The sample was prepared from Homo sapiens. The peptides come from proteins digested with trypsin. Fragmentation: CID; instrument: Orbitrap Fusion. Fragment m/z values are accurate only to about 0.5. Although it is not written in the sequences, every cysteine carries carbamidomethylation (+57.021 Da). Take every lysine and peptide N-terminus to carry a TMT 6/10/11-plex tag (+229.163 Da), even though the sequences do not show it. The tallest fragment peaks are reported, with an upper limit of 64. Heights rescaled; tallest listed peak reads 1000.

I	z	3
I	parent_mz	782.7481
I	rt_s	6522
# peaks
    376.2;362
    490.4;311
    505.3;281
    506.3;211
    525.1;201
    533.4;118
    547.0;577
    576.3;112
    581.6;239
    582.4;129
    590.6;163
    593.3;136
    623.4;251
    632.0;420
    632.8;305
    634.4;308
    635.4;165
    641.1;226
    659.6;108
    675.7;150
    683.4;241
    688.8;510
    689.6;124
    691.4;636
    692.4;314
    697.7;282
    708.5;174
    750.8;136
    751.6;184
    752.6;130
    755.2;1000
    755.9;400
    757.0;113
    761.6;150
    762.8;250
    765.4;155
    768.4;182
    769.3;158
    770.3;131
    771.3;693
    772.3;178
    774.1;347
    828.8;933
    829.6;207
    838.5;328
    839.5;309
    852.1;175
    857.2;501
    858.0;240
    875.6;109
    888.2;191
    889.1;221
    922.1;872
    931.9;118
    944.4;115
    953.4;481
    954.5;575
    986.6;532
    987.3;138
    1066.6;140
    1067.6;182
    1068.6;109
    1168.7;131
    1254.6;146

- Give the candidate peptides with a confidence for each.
  LHSSNPNLSTLDFGEEK
Conf.: 99%
Other candidates: n/a

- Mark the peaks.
  y1	376.2
y2	505.3
y3	634.4
y4	691.4
y5	838.5
y6	953.4
y7	1066.6
y9	1254.6
b5	768.4
b7++	490.4
b8++	547.0
b9++	590.6
b10++	641.1
b11++	697.7
b12++	755.2
b13++	828.8
b14++	857.2
y3 iso1	635.4
y4 iso1	692.4

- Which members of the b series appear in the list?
  b5, b7, b8, b9, b10, b11, b12, b13 and b14.

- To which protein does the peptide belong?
  Oxysterol-binding protein-related protein 3 (OSBPL3, Q9H4L5), residues 301 to 317.

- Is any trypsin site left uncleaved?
  Zero.